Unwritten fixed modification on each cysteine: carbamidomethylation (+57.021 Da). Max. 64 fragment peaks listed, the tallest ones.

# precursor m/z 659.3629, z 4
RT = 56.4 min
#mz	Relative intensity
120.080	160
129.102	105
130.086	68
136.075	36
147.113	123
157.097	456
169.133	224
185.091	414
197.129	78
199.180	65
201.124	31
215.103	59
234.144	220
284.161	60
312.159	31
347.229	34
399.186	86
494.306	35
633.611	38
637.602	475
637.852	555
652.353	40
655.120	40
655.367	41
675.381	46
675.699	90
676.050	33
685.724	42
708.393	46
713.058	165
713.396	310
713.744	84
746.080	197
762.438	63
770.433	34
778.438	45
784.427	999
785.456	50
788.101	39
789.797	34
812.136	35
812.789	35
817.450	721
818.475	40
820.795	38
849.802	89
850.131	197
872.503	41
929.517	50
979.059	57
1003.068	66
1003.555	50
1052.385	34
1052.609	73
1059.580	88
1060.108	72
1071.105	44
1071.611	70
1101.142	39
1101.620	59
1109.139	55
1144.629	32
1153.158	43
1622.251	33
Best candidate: SPVDVLQIFRVGRVNETTEFLSK
ID confidence: 90%
Formula: C118H192N32O36; Observed mass: 2633.422 Da; Stretches of unproven order: L6-F20
Fragment matches: 784.427 (y20³⁺) | 817.450 (y21³⁺) | 637.852 (y22⁴⁺ iso1) | 637.602 (y22⁴⁺) | 157.097 (a2) | 185.091 (b2) | 713.396 (y18³⁺ iso1) | 169.133 (PV-CO internal) | 234.144 (y2) | 746.080 (y19³⁺) | 850.131 (y22³⁺ iso1) | 713.058 (y18³⁺) | 120.080 (Imm-F) | 147.113 (y1) | 129.102 (y1-H2O) | 849.802 (y22³⁺) | 399.186 (b4) | 197.129 (PV internal) | 130.086 (y1-NH3) | 284.161 (b3) | 215.103 (VD internal) | 1003.555 (y17-H2O²⁺) | 347.229 (y3) | 201.124 (LS internal)

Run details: Species: Homo sapiens. The digestion used trypsin. The data were collected using HCD fragmentation.